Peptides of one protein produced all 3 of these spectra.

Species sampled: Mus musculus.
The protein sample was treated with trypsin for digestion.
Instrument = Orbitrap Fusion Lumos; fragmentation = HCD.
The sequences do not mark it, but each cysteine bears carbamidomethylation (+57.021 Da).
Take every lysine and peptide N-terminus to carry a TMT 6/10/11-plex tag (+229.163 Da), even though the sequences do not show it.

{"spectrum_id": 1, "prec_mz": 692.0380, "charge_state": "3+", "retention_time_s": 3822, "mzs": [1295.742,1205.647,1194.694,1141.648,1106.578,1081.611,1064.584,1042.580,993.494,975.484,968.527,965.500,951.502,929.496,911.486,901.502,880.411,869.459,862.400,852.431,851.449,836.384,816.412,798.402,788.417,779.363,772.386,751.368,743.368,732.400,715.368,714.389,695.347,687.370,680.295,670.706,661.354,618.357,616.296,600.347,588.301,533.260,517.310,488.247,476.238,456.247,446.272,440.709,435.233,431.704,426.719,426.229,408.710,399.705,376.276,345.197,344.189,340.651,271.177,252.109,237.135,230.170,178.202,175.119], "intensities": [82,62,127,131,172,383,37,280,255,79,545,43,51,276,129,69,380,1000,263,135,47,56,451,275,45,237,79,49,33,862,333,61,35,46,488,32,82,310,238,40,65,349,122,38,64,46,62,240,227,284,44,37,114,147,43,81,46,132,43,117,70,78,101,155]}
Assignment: DMGM[+15.9949]VTILVHNTASALR
Probability: 99%
What each peak is:
869.459,y8
732.400,y7
968.527,y9
680.295,b4
816.412,b6-CH4SO
1081.611,y10
880.411,b6
533.260,b3
715.368,y7-NH3
618.357,y6
1042.580,b8-CH4SO
929.496,b7-CH4SO
862.400,b6-H2O
993.494,b7
616.296,b4-CH4SO
779.363,b5
435.233,y8 2+
1106.578,b8
175.119,y1
852.431,y8-NH3
1141.648,b9-CH4SO
1194.694,y11
517.310,y5
252.109,internal HN
1295.742,y12
345.197,b1
975.484,b7-H2O
230.170,cleaved tag
237.135,internal VH
476.238,b2
446.272,y4
1205.647,b9
714.389,y7-H2O
951.502,y9-NH3
751.368,a5
851.449,y8-H2O
426.719,y8-NH3 2+
271.177,y2-NH3
965.500,a7
600.347,y6-H2O
1064.584,y10-NH3
426.229,y8-H2O 2+
670.706,p-CH4SO 3+

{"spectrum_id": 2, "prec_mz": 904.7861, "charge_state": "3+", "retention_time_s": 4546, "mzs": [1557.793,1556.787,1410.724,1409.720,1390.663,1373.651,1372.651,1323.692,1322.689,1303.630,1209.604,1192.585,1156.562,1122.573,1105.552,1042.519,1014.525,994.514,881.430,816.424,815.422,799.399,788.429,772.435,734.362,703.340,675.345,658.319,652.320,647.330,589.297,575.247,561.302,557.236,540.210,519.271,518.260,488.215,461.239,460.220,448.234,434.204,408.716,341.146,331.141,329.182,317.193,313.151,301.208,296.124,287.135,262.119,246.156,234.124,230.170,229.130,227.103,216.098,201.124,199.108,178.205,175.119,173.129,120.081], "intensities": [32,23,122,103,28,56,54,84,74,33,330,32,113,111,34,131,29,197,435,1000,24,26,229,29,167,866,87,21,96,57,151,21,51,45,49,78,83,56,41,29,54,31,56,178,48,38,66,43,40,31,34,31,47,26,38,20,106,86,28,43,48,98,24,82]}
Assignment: ACGANLPENFSISQIFSQAMAAR
Probability: 99%
What each peak is:
816.424,b6
703.340,b5
881.430,y8
1209.604,y11
788.429,a6
994.514,y9
341.146,internal PEN
734.362,y7
589.297,b4
1042.519,b8
1410.724,y13 isotope
1156.562,b9
1122.573,y10
227.103,internal PE
1409.720,y13
175.119,y1
675.345,a5
216.098,internal SQ
1323.692,y12 isotope
518.260,b3
120.081,immonium F
519.271,y5
1322.689,y12
317.193,y3
647.330,y6
488.215,internal PENF
1373.651,b11-H2O isotope
448.234,y4
1372.651,b11-H2O
561.302,a4
331.141,internal QAM
246.156,y2
199.108,internal PE-CO
461.239,b2
301.208,b1
329.182,internal ISQ
230.170,cleaved tag
287.135,internal SQA
1105.552,y10-NH3
1303.630,b10
1192.585,y11-NH3
1557.793,y14 isotope
262.119,internal NF
434.204,internal FSQA
1014.525,a8
201.124,internal SI
1390.663,b11
799.399,b6-NH3
234.124,internal NF-CO
173.129,internal SI-CO
1556.787,y14
575.247,internal PENFS
229.130,y2-NH3

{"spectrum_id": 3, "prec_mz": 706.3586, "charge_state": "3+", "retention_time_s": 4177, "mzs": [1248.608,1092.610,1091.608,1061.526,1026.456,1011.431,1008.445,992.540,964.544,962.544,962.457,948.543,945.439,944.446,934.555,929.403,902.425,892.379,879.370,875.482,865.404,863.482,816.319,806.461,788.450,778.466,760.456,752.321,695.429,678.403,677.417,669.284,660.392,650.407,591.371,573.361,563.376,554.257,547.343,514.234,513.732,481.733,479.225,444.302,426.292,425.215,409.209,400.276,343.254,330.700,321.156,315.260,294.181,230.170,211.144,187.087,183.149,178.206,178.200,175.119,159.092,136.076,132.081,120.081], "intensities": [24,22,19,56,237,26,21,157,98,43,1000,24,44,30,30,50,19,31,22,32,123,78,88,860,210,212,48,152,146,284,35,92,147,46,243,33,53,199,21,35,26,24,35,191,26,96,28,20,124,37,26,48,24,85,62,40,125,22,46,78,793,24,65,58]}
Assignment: ITFSQWVPLM[+15.9949]DESYR
Probability: 99%
What each peak is:
962.457,y8-CH4SO
806.461,b5
159.092,immonium W
678.403,b4
591.371,b3
1026.456,y8
778.466,a5
788.450,b5-H2O
554.257,y4
444.302,b2
992.540,b6
752.321,y6-CH4SO
660.392,b4-H2O
183.149,internal PL-CO
343.254,b1
865.404,y7-CH4SO
964.544,a6
425.215,y3
669.284,y5
816.319,y6
230.170,cleaved tag
175.119,y1
211.144,internal PL
120.081,immonium F
1061.526,y9-CH4SO
563.376,a3
929.403,y7
315.260,a1
650.407,a4
573.361,b3-H2O
513.732,y8 2+
426.292,b2-H2O
321.156,y2-NH3
481.733,y8-CH4SO 2+
136.076,immonium Y
1092.610,b7 isotope
1008.445,y8-H2O
1091.608,b7

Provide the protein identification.
Bifunctional epoxide hydrolase 2 (Ephx2, P34914).

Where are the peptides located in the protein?
ITFSQWVPLMDESYR (58-72), ACGANLPENFSISQIFSQAMAAR (77-99), DMGMVTILVHNTASALR (195-211).

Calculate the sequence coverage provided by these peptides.
Residues covered: 55; residues in the protein: 554; coverage: 10%.